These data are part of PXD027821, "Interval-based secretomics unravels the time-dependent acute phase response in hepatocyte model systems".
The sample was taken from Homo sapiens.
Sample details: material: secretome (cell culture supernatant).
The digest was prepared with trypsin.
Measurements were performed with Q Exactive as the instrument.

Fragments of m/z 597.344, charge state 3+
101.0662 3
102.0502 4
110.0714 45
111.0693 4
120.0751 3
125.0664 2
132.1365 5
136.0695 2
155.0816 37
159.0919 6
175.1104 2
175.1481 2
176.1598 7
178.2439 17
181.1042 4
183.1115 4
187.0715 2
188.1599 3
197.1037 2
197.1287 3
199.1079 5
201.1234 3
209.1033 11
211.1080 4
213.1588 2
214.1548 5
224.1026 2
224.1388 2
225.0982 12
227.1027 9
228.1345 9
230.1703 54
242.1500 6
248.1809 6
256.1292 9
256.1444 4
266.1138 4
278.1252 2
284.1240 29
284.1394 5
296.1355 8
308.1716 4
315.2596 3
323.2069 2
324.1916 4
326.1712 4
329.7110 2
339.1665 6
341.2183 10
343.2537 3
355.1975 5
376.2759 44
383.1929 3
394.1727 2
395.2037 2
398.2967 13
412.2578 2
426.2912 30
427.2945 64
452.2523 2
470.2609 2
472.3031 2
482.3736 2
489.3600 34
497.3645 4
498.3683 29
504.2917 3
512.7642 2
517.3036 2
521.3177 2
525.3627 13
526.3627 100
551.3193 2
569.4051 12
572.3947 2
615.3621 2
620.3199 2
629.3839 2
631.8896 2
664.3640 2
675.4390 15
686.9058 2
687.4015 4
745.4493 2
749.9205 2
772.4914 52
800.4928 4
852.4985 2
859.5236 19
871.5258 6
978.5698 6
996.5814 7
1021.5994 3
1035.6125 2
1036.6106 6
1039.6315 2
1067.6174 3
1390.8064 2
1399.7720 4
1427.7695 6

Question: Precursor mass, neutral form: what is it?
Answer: By the relation M = (m/z − 1.00728) × 3, M is 1789.010 Da.

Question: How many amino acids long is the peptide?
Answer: The peptide is 14 residues long.

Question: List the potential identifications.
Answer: {"GPEVQLVAHSPWLK[TMT6plex]": "very strong, 99%"}

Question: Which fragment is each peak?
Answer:
ion	m/z
whole tag	230.1703
y4	772.4914
imm H	110.0714
y1	376.2759
b2	155.0816
y2	489.3600
b3	284.1240
y5	859.5236
y3	675.4390
VQL internal	341.2183
a3	256.1292
AHS internal	296.1355
y6	996.5814
y6-H2O	978.5698
imm W	159.0919
a4	355.1975
VAH internal	308.1716
PEV internal	326.1712
b3-H2O	266.1138
b4	383.1929
y7	1067.6174
AHS-H2O internal	278.1252
y10-NH3	1390.8064
VAHS internal	395.2037
EVQL internal	470.2609
y3-NH3^2	329.7110
QLVA internal	412.2578

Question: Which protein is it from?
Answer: Complement C4-A (C4A, P0C0L4), residues 105 to 118 (shared; other genes: 1).

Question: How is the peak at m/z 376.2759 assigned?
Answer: For m/z 376.2759, the assignment is y1: the last residue (K), charge 1+.